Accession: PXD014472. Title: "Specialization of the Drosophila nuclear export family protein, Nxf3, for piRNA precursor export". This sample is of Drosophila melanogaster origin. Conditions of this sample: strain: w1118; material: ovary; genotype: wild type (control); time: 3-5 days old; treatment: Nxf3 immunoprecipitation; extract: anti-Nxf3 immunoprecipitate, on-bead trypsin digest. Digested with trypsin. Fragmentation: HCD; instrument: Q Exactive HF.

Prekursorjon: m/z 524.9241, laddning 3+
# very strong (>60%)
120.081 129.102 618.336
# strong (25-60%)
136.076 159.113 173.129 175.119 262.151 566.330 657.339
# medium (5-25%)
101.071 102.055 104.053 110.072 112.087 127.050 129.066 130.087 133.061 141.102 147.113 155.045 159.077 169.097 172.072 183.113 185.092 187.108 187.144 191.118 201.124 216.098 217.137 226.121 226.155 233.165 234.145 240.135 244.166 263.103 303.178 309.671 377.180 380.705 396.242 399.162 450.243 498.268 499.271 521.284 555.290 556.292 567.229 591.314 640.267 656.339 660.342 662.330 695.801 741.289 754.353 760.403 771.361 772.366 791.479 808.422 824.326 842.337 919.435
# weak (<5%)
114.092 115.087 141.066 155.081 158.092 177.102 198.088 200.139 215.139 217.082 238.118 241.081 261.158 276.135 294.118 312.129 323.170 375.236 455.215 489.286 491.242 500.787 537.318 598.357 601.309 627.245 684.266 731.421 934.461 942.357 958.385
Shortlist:
* SSHSGGGGGGTLPAFQR - 99%
Formula: C65H101N23O23
Theoretical neutral mass: 1571.7441 Da
Bond coverage: 11 of 16
Neutral mass: 1571.750 Da
Order not shown by the fragments: S1-H3
Marked peaks:
* 120.081 = imm(F)
* 618.336 = y5
* 175.119 = y1
* 309.671 = y5^2+
* 110.072 = imm(H)
* 101.071 = imm(Q)
* 521.284 = y4
* 824.326 = b11-H2O
* 172.072 = int. GGG
* 450.243 = y3
* 842.337 = b11
* 741.289 = b10
* 303.178 = y2
* 399.162 = b4
* 216.098 = int. GGT
* 112.087 = imm(R-NH3)
* 312.129 = b3
* 601.309 = y5-NH3
* 158.092 = y1-NH3
* 198.088 = int. GGT-H2O
* 294.118 = b3-H2O
* 684.266 = b9
* 731.421 = y6
* 627.245 = b8